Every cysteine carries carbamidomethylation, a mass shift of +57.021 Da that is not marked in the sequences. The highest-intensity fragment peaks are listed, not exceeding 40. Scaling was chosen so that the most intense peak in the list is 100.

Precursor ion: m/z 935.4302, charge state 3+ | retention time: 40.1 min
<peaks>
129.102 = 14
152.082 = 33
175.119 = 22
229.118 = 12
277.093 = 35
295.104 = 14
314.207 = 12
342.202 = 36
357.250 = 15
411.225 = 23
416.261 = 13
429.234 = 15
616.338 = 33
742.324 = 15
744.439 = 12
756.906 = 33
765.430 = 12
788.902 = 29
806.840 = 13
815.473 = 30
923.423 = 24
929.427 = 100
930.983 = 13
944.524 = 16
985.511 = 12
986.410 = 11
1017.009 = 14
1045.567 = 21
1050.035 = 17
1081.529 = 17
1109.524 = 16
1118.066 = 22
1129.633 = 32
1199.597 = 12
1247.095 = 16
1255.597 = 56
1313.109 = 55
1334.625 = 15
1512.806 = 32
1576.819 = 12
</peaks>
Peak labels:
175.119 → y1 +R
416.261 → y3 +LQ
616.338 → y5 +AE
744.439 → y6 +K
815.473 → y7 +A
944.524 → y8 +E
1045.567 → y9 +T
1118.066 → y18++
1255.597 → y20++ +CD
1313.109 → y21++ +D
295.104 → b2 +[Acetyl]-HD
277.093 → b2-H2O
742.324 → b11-H2O++
806.840 → b12-H2O++
986.410 → b15-H2O++
152.082 → a1
929.427 → prec-H2O+++
229.118 → int(DL)
342.202 → int(DLL)
Call: [Acetyl]-HDCDLLREQYEEETEAKAELQR
Confidence: fairly high, 90%
Elemental formula: C116H182N34O45S; Calculated mass: 2803.2719 Da; Share of listed intensity explained: 59%; Measured neutral mass: 2803.269 Da; Order not fixed by the main ion series: C3-D4, L5-E13, A18-E19, L20-Q21

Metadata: Organism of origin: Homo sapiens. Digestion enzyme: trypsin. Which fragmentation method? HCD.